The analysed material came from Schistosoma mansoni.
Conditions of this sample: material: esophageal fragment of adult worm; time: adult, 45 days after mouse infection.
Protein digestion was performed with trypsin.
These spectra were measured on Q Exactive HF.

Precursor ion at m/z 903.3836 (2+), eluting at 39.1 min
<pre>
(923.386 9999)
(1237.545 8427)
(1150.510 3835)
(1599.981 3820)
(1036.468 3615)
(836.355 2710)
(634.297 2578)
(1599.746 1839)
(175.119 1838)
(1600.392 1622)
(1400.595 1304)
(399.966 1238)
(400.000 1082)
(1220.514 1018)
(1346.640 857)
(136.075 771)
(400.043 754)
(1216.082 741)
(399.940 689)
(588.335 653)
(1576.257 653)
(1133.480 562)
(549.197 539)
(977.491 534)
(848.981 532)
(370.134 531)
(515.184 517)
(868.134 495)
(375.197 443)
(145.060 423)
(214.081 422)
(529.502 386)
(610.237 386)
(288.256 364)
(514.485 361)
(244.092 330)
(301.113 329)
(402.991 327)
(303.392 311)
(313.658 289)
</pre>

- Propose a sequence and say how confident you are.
    SSSGSYSNLSSDMQAER | 99%

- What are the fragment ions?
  [(175.119, "y1 +R"), (375.197, "y3 +AE"), (634.297, "y5 +MQ"), (836.355, "y7 +SD"), (923.386, "y8 +S"), (1036.468, "y9 +L"), (1150.510, "y10 +N"), (1237.545, "y11 +S"), (1400.595, "y12 +Y"), (1133.480, "y10-NH3"), (1220.514, "y11-NH3"), (244.092, "b3-H2O"), (301.113, "b4-H2O"), (145.060, "int SG"), (136.075, "imm Y")]

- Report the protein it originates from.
  Uncharacterized protein (A0A3Q0KRF9), residues 315 to 331; the same sequence is also encoded elsewhere (other genes: 2).

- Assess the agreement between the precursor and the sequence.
  From the calculated m/z, 903.3840, an error of -0.4 ppm follows.

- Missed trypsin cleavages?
  The peptide contains none.

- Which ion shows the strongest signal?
  The annotation at m/z 923.386 is y8, which stands for the last 8 residues (SSDMQAER), charge 1+.